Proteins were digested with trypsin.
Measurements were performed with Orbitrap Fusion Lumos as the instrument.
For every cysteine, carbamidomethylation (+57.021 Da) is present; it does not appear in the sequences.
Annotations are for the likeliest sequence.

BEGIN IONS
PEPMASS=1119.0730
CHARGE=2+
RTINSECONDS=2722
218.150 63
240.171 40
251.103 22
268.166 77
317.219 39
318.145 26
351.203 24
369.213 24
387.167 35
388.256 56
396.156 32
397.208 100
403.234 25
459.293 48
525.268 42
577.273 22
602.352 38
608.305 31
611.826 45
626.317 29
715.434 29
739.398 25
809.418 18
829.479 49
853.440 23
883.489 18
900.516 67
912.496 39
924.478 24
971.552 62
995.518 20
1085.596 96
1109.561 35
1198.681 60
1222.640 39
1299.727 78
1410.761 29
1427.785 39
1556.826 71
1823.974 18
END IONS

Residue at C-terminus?
Lysine, K.

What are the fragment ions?
397.208	internal-PGIE
1085.596	y11
1299.727	y13
268.166	internal-PGI
1556.826	y15
900.516	y9
218.150	y2
971.552	y10
1198.681	y12
388.256	y4
829.479	y8
459.293	y5
525.268	internal-PGIEQ
912.496	y18²⁺
317.219	y3
1427.785	y14
602.352	y6
396.156	b3-H2O
715.434	y7
626.317	internal-PGIEQT
1410.761	y14-NH3
318.145	internal-YPG
251.103	b2
883.489	y9-NH3
1823.974	y18

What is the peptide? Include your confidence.
- YSYPGIEQTLNAANLE(me)AAVAK, probability 90%